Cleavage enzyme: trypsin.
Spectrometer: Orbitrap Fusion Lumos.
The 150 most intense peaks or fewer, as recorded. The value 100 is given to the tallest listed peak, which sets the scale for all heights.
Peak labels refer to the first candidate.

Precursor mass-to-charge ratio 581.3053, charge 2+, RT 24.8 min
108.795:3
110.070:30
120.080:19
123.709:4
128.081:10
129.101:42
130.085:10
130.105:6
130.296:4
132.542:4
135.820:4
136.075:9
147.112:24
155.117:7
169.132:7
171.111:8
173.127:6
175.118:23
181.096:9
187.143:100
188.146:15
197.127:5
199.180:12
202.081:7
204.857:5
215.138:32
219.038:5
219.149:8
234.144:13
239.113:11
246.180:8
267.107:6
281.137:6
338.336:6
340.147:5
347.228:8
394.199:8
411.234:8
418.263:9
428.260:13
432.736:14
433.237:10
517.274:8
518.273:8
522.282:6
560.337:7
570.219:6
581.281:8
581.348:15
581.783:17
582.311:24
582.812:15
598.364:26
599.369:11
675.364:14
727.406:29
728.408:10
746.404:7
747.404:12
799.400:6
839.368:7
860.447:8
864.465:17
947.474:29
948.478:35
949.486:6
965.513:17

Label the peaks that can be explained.
147.112 y1 +K | 234.144 y2 +S | 347.228 y3 +L | 418.263 y4 +A | 560.337 y6 +AA | 675.364 y7 +D | 746.404 y8 +A | 860.447 y9 +N | 947.474 y10 +S | 215.138 b2 +TL | 129.101 y1-H2O | 130.085 y1-NH3 | 197.127 b2-H2O | 187.143 a2 | 130.105 y1-H2O isotope | 188.146 a2 isotope

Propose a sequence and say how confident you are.
TLSNADAAALSK
Chance of being right: 99%
Competing matches: -

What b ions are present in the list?
b2.

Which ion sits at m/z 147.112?
The peak at m/z 147.112 belongs to y1, i.e. the last residue (K), charge 1+.